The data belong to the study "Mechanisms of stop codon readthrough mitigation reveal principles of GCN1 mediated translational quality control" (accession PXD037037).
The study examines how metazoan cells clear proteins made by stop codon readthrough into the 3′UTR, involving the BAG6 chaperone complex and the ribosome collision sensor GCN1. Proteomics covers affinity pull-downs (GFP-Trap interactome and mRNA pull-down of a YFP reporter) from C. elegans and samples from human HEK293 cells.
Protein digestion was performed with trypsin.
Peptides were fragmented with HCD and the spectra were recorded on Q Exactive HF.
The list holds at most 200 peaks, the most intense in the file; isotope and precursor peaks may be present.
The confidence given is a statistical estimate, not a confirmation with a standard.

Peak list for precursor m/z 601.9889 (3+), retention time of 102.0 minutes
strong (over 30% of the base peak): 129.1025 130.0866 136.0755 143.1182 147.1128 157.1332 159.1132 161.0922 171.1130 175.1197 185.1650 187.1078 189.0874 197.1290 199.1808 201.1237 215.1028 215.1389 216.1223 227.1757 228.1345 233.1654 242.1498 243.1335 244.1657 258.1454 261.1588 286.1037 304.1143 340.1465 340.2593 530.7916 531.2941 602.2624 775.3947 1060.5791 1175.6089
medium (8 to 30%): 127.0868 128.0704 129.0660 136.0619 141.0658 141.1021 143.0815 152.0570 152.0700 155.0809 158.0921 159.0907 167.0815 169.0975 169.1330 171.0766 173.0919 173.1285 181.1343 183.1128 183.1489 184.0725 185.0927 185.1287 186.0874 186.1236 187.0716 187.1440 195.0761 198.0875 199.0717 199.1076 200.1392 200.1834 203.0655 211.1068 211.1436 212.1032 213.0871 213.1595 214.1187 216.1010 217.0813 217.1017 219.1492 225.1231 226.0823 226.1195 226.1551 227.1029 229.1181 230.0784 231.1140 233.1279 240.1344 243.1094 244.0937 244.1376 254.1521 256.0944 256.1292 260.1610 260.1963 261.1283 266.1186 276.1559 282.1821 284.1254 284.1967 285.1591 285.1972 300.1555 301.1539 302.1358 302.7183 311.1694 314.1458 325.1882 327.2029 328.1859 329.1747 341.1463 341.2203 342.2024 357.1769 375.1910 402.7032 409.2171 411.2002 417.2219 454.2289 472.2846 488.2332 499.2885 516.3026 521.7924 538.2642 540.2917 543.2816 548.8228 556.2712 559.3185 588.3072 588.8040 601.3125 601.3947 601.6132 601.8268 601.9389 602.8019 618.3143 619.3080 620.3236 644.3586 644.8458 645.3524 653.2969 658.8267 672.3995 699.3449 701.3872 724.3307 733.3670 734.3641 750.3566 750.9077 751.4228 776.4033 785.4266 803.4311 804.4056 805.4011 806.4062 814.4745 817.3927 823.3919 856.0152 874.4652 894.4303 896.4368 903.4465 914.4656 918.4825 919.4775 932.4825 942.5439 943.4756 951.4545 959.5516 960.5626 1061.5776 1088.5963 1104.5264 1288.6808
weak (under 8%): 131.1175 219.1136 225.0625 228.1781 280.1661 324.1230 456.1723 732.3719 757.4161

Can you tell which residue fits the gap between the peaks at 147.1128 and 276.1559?
The distance between the peaks is 129.0431, which fits the residue mass of glutamate (E), 129.0426.

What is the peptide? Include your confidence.
TSDVLLDPYRPGTLEK
Match confidence: very high, 99%

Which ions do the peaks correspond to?
| m/z | ion |
|---|---|
| 147.1128 | y1 |
| 276.1559 | y2 |
| 644.3586 | y6 |
| 1060.5791 | y9 |
| 530.7916 | y9++ |
| 1175.6089 | y10 |
| 588.3072 | y10++ |
| 1288.6808 | y11 |
| 644.8458 | y11++ |
| 701.3872 | y12++ |
| 189.0874 | b2 |
| 304.1143 | b3 |
| 129.1025 | y1-H2O |
| 130.0866 | y1-NH3 |
| 258.1454 | y2-H2O |
| 472.2846 | y4-H2O |
| 521.7924 | y9-H2O++ |
| 171.0766 | b2-H2O |
| 286.1037 | b3-H2O |
| 620.3236 | b11-H2O++ |
| 161.0922 | a2 |
| 256.1292 | internal-PGT |
| 284.1254 | internal-SDV-H2O |
| 302.1358 | internal-SDV |
| 328.1859 | internal-DVL |
| 342.2024 | internal-LLD |
| 417.2219 | internal-PYR |
| 136.0755 | immonium Y |
| 531.2941 | y9++ isotope |
| 588.8040 | y10++ isotope |
| 645.3524 | y11++ isotope |
| 1061.5776 | y9 isotope |

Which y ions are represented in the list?
y1, y2, y6, y9, y10, y11 and y12.

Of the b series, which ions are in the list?
b2 and b3.

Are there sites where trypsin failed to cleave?
No.

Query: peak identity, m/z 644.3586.
What appears at m/z 644.3586 is y6, namely the last 6 residues (PGTLEK), charge 1+.